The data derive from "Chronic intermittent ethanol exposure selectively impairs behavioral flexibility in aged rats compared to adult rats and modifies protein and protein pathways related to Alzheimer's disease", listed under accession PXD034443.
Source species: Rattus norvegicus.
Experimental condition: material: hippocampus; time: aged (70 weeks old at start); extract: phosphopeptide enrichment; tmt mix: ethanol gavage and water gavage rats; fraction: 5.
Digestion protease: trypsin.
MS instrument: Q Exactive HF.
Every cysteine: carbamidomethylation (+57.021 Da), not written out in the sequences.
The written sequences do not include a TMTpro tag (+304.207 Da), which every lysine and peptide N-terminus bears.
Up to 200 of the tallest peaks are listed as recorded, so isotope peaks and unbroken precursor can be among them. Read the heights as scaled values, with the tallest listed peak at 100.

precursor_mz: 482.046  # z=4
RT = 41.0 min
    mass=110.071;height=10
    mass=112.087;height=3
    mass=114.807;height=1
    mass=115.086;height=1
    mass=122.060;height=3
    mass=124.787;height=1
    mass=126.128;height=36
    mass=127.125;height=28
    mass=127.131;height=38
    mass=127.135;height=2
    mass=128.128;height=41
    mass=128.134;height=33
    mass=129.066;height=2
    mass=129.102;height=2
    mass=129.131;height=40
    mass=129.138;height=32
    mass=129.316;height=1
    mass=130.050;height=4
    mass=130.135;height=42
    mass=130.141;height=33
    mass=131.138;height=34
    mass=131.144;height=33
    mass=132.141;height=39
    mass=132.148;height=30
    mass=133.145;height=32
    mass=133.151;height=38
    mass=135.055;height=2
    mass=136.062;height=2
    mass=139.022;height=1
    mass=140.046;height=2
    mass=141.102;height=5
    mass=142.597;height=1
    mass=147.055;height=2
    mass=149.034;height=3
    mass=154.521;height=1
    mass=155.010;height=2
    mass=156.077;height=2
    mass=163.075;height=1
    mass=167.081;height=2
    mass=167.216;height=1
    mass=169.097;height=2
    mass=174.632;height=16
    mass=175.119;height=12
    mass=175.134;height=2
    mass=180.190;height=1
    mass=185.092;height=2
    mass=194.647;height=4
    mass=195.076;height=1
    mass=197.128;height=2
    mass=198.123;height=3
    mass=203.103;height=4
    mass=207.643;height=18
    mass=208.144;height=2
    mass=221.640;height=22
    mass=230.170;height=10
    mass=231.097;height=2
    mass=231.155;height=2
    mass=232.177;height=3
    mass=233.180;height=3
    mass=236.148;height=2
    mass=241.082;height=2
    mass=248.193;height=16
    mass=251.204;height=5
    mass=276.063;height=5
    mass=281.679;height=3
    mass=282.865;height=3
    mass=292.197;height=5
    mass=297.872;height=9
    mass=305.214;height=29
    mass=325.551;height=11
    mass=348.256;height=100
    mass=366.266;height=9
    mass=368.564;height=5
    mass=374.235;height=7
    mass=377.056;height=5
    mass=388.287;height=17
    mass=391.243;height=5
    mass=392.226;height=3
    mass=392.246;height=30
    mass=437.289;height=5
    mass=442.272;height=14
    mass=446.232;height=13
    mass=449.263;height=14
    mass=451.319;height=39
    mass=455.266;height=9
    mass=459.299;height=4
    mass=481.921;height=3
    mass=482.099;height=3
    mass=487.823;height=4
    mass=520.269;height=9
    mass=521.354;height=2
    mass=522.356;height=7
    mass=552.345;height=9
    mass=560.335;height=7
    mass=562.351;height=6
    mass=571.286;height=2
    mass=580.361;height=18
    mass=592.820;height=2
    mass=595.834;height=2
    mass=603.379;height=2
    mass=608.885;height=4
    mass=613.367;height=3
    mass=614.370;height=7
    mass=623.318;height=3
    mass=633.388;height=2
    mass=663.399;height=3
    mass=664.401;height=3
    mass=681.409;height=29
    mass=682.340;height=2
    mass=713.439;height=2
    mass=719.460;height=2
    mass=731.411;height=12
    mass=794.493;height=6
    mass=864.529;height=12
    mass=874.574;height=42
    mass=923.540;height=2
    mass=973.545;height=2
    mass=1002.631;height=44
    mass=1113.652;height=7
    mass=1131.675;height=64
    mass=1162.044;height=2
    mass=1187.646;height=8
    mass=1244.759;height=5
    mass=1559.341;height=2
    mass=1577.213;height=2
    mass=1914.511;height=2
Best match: HKQELTEK, 99%
PTMs: only the fixed ones | Cleavages seen: 7 of 7 | Organism: Rattus norvegicus | Order not shown by the fragments: none
Peak annotations: 110.071 = imm H; 126.128 = reporter; 127.125 = reporter; 127.131 = reporter; 127.135 = reporter; 128.128 = reporter; 128.134 = reporter; 129.131 = reporter; 129.138 = reporter; 130.135 = reporter; 130.141 = reporter; 131.138 = reporter; 131.144 = reporter; 132.141 = reporter; 132.148 = reporter; 133.145 = reporter; 133.151 = reporter; 221.640 = b1++; 281.679 = y2-H2O++; 292.197 = b2+++; 305.214 = cleaved tag; 442.272 = b1; 451.319 = y1; 562.351 = y2-H2O; 580.361 = y2; 614.370 = b5-NH3++; 663.399 = y3-H2O; 664.401 = b6-H2O++; 681.409 = y3; 794.493 = y4; 874.574 = b2; 923.540 = y5; 1002.631 = b3; 1131.675 = b4; 1244.759 = b5